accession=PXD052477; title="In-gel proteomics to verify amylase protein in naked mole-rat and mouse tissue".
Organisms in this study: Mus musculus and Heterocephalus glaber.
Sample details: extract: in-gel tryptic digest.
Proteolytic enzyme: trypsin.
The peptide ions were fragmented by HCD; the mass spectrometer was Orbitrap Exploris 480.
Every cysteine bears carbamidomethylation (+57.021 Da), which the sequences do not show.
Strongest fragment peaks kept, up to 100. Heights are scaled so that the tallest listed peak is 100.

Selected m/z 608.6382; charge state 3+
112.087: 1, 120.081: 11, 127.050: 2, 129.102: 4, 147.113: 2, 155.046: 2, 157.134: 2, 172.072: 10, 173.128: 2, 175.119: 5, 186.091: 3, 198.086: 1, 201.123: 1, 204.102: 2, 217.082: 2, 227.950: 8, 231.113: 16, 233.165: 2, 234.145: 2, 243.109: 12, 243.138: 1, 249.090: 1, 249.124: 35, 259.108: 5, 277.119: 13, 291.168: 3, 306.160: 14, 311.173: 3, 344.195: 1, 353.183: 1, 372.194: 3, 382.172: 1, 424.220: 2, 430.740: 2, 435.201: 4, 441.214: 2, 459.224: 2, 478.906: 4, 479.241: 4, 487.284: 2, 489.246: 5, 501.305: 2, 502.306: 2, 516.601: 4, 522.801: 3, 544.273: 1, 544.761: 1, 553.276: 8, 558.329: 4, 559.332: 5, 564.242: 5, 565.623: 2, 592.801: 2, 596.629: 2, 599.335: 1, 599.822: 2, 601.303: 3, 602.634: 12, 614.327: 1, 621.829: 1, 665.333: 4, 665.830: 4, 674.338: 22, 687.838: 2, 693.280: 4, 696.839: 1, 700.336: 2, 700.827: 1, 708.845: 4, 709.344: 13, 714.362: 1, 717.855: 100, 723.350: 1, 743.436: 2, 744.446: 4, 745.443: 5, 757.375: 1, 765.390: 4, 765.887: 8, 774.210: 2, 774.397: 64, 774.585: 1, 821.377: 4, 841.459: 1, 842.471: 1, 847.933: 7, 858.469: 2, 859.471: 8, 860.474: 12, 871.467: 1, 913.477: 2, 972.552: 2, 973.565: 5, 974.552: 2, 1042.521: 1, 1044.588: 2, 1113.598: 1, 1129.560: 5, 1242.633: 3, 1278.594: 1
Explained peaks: imm R-NH3 = 112.09; imm F = 120.08; LS-CO internal = 173.13; y1 = 175.12; LS internal = 201.12; SE internal = 217.08; a2 = 249.12; b2-H2O = 259.11; b2 = 277.12; y2 = 306.16; b3-H2O = 372.19; y3 = 435.20; b4-H2O = 459.22; y11+++ = 478.91; y11+++ isotope = 479.24; y7++ = 489.25; y12+++ = 516.60; y8-H2O++ = 544.27; y8-NH3++ = 544.76; y8++ = 553.28; y4 = 564.24; y13+++ = 565.62; y9-NH3++ = 601.30; p-H2O+++ = 602.63; b10-H2O++ = 621.83; y10-H2O++ = 665.33; y10-NH3++ = 665.83; y10++ = 674.34; y11-H2O++ = 708.85; y11-NH3++ = 709.34; y11++ = 717.86; y12-H2O++ = 765.39; y12-NH3++ = 765.89; y12++ = 774.40; y6 = 821.38; y13++ = 847.93; b9-H2O = 1113.60
Putative peptide: EFLSELQRKEEEMR
Assignment confidence: 99%
Molecular formula: C77H126N22O27S
Calculated mass: 1822.8883 Da
Error: +2.4 ppm
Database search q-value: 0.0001
Measured neutral mass: 1822.893 Da
Residues the ladder does not order: E5-L6, K9-E10